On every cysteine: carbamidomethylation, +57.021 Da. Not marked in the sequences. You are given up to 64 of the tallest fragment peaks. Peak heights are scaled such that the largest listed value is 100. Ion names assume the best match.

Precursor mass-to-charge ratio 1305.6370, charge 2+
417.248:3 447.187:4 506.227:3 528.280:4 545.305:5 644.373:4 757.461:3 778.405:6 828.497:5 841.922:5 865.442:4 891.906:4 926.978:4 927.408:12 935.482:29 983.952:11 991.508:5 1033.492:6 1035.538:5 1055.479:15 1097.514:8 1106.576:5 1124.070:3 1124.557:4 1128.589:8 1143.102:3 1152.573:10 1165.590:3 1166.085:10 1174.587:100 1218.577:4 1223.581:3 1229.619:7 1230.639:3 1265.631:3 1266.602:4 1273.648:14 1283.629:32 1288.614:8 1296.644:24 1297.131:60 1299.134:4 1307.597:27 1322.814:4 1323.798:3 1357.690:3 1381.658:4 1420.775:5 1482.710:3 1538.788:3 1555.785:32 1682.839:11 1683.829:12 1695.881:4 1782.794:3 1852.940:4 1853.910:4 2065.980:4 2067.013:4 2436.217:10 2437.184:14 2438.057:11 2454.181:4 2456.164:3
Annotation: 417.248 -> y3 +LER | 545.305 -> y4 +Q | 644.373 -> y5 +V | 757.461 -> y6 +L | 828.497 -> y7 +A | 991.508 -> y8 +M(diox) | 1128.589 -> y9 +H | 1229.619 -> y10 +T | 1357.690 -> y11 +Q | 1555.785 -> y13 +PT | 778.405 -> y13(2+) | 935.482 -> y16(2+) +SAR | 1124.070 -> y19(2+) +TFE | 1174.587 -> y20(2+) +T | 1055.479 -> b9 | 1381.658 -> b12 +PTQ | 1482.710 -> b13 +T | 1782.794 -> b15 +HM(diox) | 891.906 -> b15(2+) | 927.408 -> b16(2+) +A | 983.952 -> b17(2+) +L | 2065.980 -> b18 +V | 1033.492 -> b18(2+) | 1097.514 -> b19(2+) +Q | 1218.577 -> b21(2+) +LE | 528.280 -> y4-17 | 1538.788 -> y13-17 | 1852.940 -> y16-17 | 926.978 -> y16-17(2+) | 1165.590 -> y20-18(2+) | 1166.085 -> y20-17(2+) | 1223.581 -> y21-17(2+) | 447.187 -> b4-18 | 1296.644 -> p-18(2+) | 1297.131 -> p-17(2+)
Best match: FDTTFESARPTQTHM(diox)ALVQLER
Match confidence: 0.90
Alternative assignments: none in contention
Molecular formula: C112H176N32O38S; Precursor mass error: +1.9 ppm; Matched intensity: 65%; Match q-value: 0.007; Neutral mass: 2609.259 Da; Residues whose order the peaks leave open: F1-D2, T4-E6, S7-R9, P10-T11, L20-E21

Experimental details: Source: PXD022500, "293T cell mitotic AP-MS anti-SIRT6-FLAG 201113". The biological source of the sample is Homo sapiens. Sample conditions: strain: HEK293T; material: cells; treatment: paclitaxel (mitotic arrest); time: mitosis; medium: DMEM with 10% fetal bovine serum; extract: anti-FLAG immunoprecipitation, in-gel digest. Protease used: trypsin. Spectra were acquired by HCD fragmentation; the instrument was Q Exactive HF.